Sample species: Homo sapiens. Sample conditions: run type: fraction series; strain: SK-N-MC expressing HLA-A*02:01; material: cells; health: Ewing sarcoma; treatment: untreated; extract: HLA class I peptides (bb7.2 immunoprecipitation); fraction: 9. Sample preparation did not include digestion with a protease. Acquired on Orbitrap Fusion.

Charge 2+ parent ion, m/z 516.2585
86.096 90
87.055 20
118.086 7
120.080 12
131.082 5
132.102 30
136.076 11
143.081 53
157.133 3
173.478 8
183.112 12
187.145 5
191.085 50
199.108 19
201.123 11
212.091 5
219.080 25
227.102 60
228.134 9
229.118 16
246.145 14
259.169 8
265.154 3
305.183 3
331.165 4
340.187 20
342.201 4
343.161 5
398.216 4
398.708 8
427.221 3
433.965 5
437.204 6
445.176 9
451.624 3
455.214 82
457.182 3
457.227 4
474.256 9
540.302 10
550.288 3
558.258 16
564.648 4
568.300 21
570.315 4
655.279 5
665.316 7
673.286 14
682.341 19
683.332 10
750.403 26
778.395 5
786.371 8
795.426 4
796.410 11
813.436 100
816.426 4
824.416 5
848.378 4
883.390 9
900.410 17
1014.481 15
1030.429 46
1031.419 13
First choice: SMPEIDLNL (99%)
Monoisotopic mass: 1030.5005 Da
Error: +1.9 ppm
Explained intensity: 67%
Bond coverage: 6 of 8
Protein's organism: Homo sapiens
Labelled peaks:
y1 132.102
y2 246.145
y4 474.256
y7 813.436
b2 219.080
b4 445.176
b5 558.258
b6 673.286
b7 786.371
b8 900.410
y2-H2O 228.134
y2-NH3 229.118
y3-NH3 342.201
y4-NH3 457.227
y5-NH3 570.315
y7-H2O 795.426
y7-NH3 796.410
b6-H2O 655.279
b8-NH3 883.390
a2 191.085
internal PE-CO 199.108
internal PE 227.102
internal PEI 340.187
internal DLN 343.161
internal PEID 455.214
internal PEIDL 568.300
internal PEIDLN 682.341
immonium L/I 86.096
immonium N 87.055